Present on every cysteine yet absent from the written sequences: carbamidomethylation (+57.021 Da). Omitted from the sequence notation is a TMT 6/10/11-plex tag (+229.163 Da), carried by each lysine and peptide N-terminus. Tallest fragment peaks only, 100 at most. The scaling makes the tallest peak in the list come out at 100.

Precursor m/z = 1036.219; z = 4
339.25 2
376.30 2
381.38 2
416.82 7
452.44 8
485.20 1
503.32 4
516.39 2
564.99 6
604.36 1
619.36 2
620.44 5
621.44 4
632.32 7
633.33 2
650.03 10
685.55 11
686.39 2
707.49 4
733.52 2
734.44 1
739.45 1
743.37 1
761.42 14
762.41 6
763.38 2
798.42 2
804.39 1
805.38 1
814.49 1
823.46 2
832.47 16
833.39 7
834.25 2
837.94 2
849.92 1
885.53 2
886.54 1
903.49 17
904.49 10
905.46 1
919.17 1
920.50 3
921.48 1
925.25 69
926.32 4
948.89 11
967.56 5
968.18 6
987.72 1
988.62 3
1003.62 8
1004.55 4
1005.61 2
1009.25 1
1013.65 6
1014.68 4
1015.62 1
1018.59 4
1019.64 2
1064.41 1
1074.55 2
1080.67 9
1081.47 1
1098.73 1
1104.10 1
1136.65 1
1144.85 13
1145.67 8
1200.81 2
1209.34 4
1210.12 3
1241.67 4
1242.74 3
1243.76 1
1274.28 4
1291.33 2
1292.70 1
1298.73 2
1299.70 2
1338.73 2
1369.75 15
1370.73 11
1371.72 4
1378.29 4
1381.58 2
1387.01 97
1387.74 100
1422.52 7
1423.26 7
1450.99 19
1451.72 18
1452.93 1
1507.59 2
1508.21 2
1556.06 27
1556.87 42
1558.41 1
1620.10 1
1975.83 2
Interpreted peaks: y5 at 619.36 | y17²⁺ at 988.62 | y20²⁺ at 1144.85 | y22²⁺ at 1274.28 | y23²⁺ at 1338.73 | y24²⁺ at 1387.01 | y24³⁺ at 925.25 | y25²⁺ at 1422.52 | y25³⁺ at 948.89 | y26²⁺ at 1450.99 | y28²⁺ at 1556.06 | y29³⁺ at 1080.67 | b3 at 503.32 | b4 at 632.32 | b5 at 761.42 | b6 at 832.47 | b7 at 903.49 | b7²⁺ at 452.44 | b10 at 1241.67 | b11 at 1298.73 | b11²⁺ at 650.03 | b12 at 1369.75 | b12²⁺ at 685.55 | y24-H2O²⁺ at 1378.29 | a8 at 1003.62 | b4 13C at 633.33 | b5 13C at 762.41 | b7 13C at 904.49 | b10 13C at 1242.74 | b11 13C at 1299.70 | b12 13C at 1370.73
Likeliest peptide: SGEEEAAQPLGAPEEEPTDGQ[Deamidated]DASSHCLWVDEFAPR (80%); or SGEEEAAQPLGAPEEEPTDGQDASSHCLWVDEFAPR via the M+1 peak (5%)
The 1 Da shift has two readings: isotope or deamidation.
Protein: Chromosome transmission fidelity protein 18 homolog (CHTF18, Q8WVB6) | Residues: 254-289 | Taxon: Homo sapiens | Measured neutral mass: 4140.847 Da

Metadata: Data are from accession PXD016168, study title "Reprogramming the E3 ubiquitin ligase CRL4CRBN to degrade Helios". Sample source (organism): Homo sapiens. The sample: run type: fraction series; strain: Jurkat; material: cells; health: T-cell acute lymphoblastic leukemia cell line; time: 4 hours; tmt channels: vehicle (DMSO) x3, ALV1 1 µM, ALV2 1 µM; fraction: 23. Proteins were subjected to digestion with trypsin. Fragmentation: CID; instrument: Orbitrap Fusion Lumos. MS2 resolution: low (0.5 m/z tolerance).